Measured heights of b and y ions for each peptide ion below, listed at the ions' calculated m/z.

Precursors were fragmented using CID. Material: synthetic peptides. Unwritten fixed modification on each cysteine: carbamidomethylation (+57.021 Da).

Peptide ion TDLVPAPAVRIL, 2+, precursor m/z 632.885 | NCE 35
217.0819=20 b2
330.1660=240 b3
334.7263=10 y6^2
401.2871=140 y3
418.7713=40 y8^2
429.2344=320 b4
468.3055=20 y9^2
524.8475=10 y10^2
567.3375=20 b11^2
597.3243=40 b6
668.4454=70 y6
836.5353=999 y8
864.4825=20 b9
935.6036=20 y9

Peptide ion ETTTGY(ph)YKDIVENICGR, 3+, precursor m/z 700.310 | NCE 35
232.1404=100 y2
253.1312=10 y4^2
310.1527=20 y5^2
332.1452=10 b3
374.6740=80 y6^2
392.1711=639 y3
424.2082=230 y7^2
433.1929=30 b4
480.7502=20 y8^2
490.2144=40 b5
505.2551=270 y4
538.2637=20 y9^2
570.2183=210 b9^2
602.3112=100 y10^2
619.2980=729 y5
626.7603=360 b10^2
676.2945=360 b11^2
733.2440=30 b6
740.8158=360 b12^2
748.3406=999 y6
797.8373=320 b13^2
805.3577=150 y12^2
833.8684=390 y13^2
847.4091=559 y7
854.3793=370 b14^2
884.3922=200 y14^2
896.3074=40 b7
934.3947=240 b15^2
960.4931=30 y8
962.9053=40 b16^2
985.4399=20 y16^2
1024.4023=10 b8
1139.4293=140 b9
1252.5133=130 b10
1351.5818=30 b11

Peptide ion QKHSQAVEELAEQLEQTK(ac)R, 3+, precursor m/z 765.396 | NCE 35
241.1295=10 b4^2
287.6690=10 y4^2
345.2245=180 y2
390.2116=20 b7^2
394.2197=10 b3
408.7323=30 y6^2
446.2722=450 y3
454.7329=20 b8^2
472.7616=40 y7^2
481.2518=20 b4
519.2542=40 b9^2
537.2829=40 y8^2
572.8015=40 y9^2
574.3307=569 y4
575.7962=220 b10^2
609.3104=50 b5
611.3148=230 b11^2
629.3435=40 y10^2
675.8361=270 b12^2
680.3475=80 b6
693.8648=20 y11^2
703.3734=919 y5
739.8654=450 b13^2
758.3861=10 y12^2
779.4158=90 b7
796.4073=999 b14^2
807.9203=20 y13^2
816.4574=410 y6
843.4388=40 y14^2
860.9286=749 b15^2
907.4681=60 y15^2
908.4584=20 b8
924.9579=639 b16^2
944.5160=270 y7
950.9842=30 y16^2
975.4818=380 b17^2
1019.5136=150 y17^2
1037.5011=20 b9
1060.5345=619 b18^2
1073.5586=230 y8
1083.5612=30 y18^2
1144.5957=110 y9
1150.5851=30 b10
1221.6222=20 b11
1257.6797=20 y10
1350.6648=30 b12

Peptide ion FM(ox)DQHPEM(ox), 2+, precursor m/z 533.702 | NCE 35
166.0532=110 y1
295.1111=290 b2
392.1486=849 y3
410.1380=160 b3
451.1791=150 b7^2
460.1678=310 y7^2
657.2661=170 y5
675.2555=549 b5
772.3083=999 b6
901.3509=190 b7
919.3284=100 y7

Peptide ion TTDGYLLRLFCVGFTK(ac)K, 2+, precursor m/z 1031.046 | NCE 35
317.2183=50 y2
418.2660=80 y3
565.3344=40 y4
622.3559=240 y5
651.2985=20 b6
705.9000=40 y11^2
720.3712=10 b12^2
721.4243=100 y6
748.8820=10 b13^2
762.4420=20 y12^2
822.4161=10 b14^2
843.9736=30 y13^2
872.9400=999 b15^2
881.4550=160 y7
920.4836=140 b8
929.9979=80 y15^2
957.9927=20 b16^2
980.5217=40 y16^2
1141.6074=70 y9
1180.6361=170 b10
1297.7085=80 y10
1340.6667=80 b11
1410.7926=60 y11
1439.7351=250 b12
1496.7566=60 b13
1523.8767=20 y12
1643.8251=100 b14
1743.9614=20 y14
1744.8727=100 b15
1914.9783=20 b16

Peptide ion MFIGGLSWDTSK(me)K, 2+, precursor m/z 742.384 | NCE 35
279.1162=220 b2
289.2234=20 y2
376.2554=30 y3
392.2002=80 b3
433.2243=40 y7^2
449.2217=30 b4
477.3031=350 y4
489.7664=10 y8^2
506.2432=80 b5
518.2771=60 y9^2
546.7878=300 y10^2
592.3301=150 y5
603.3299=999 y11^2
619.3272=100 b6
669.3315=40 b12^2
676.8641=190 y12^2
706.3593=60 b7
778.4094=220 y6
865.4414=599 y7
892.4386=20 b8
978.5255=160 y8
1007.4655=180 b9
1035.5470=290 y9
1092.5684=909 y10
1108.5132=20 b10
1195.5452=30 b11
1205.6525=320 y11
1337.6559=50 b12
1352.7208=30 y12

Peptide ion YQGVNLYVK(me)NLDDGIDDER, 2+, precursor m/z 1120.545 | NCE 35
349.1506=20 b3
419.1885=120 y3
448.2191=20 b4
524.2331=10 y9^2
534.2155=20 y4
562.2620=10 b5
647.2995=20 y5
652.3099=10 y11^2
653.8613=10 b11^2
675.3461=40 b6
701.8441=20 y12^2
704.3210=999 y6
711.3748=10 b12^2
783.3757=20 y13^2
819.3479=619 y7
839.9178=80 y14^2
853.9410=10 b15^2
896.9392=100 y15^2
934.3748=100 y8
937.4778=100 b8
946.4734=40 y16^2
974.9842=170 y17^2
1033.4893=10 b18^2
1039.0134=20 y18^2
1047.4589=100 y9
1079.5884=80 b9
1161.5018=170 y10
1193.6313=70 b10
1303.6124=460 y11
1306.7155=90 b11
1402.6809=390 y12
1421.7423=709 b12
1536.7693=919 b13
1565.7441=270 y13
1678.8282=60 y14
1706.8748=30 b15
1792.8712=70 y15
1821.9017=170 b16
1936.9287=350 b17
1948.9611=50 y17

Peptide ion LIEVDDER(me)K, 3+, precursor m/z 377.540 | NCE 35
223.6397=10 y3^2
227.1754=110 b2
281.1532=40 y4^2
338.6667=10 y5^2
356.2180=10 b3
388.2009=40 y6^2
452.7222=999 y7^2
509.2642=180 y8^2

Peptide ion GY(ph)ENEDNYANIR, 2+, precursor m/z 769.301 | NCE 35
288.2030=220 y2
301.0584=190 b2
402.2459=629 y3
430.1010=260 b3
473.2831=999 y4
544.1439=140 b4
619.2758=80 y10^2
636.3464=629 y5
673.1865=500 b5
740.7906=60 y11^2
750.3893=539 y6
788.2134=160 b6
865.4163=849 y7
902.2564=170 b7
994.4589=330 y8
1065.3197=400 b8
1108.5018=390 y9
1136.3568=270 b9
1237.5443=210 y10
1250.3998=200 b10
1363.4838=270 b11

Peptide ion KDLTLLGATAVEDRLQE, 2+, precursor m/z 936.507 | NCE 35
357.2133=60 b3
458.2609=40 b4
545.3042=150 y4
571.3450=100 b5
651.3384=10 y12^2
660.3311=180 y5
684.4291=240 b6
741.4505=90 b7
742.4094=70 b14^2
758.4043=20 y14^2
789.3737=350 y6
798.9514=120 b15^2
812.4876=200 b8
814.9464=40 y15^2
862.9807=350 b16^2
872.4598=80 y16^2
888.4421=230 y7
913.5353=150 b9
959.4792=240 y8
984.5724=120 b10
1060.5270=380 y9
1083.6409=110 b11
1131.5641=230 y10
1188.5854=999 y11
1212.6835=80 b12
1301.6696=450 y12
1327.7103=110 b13
1414.7537=120 y13
1483.8115=20 b14
1515.8013=60 y14
1596.8955=50 b15
1628.8854=60 y15
1743.9124=40 y16

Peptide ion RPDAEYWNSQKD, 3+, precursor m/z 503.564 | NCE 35
185.0977=55 b3^2
254.1611=55 b2
262.1397=111 y2
285.1375=55 b5^2
296.1403=83 y5^2
366.6692=222 b6^2
369.1881=28 b3
389.1799=222 y6^2
390.1983=83 y3
440.2252=83 b4
459.7089=805 b7^2
470.7116=250 y7^2
477.2303=416 y4
516.7303=250 b8^2
560.2463=194 b9^2
569.2678=250 b5
570.7515=111 y9^2
591.2733=333 y5
624.2756=472 b10^2
628.2650=55 y10^2
676.7913=55 y11^2
688.3231=999 b11^2
732.3311=389 b6
777.3526=111 y6
918.4105=55 b7

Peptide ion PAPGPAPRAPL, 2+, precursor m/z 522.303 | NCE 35
169.0972=20 b2
323.1714=30 b4
361.2214=50 y7^2
438.2585=999 y9^2
456.2929=60 y4
473.7771=30 y10^2
491.2613=20 b6
553.3456=30 y5
721.4355=50 y7
778.4570=20 y8
875.5098=150 y9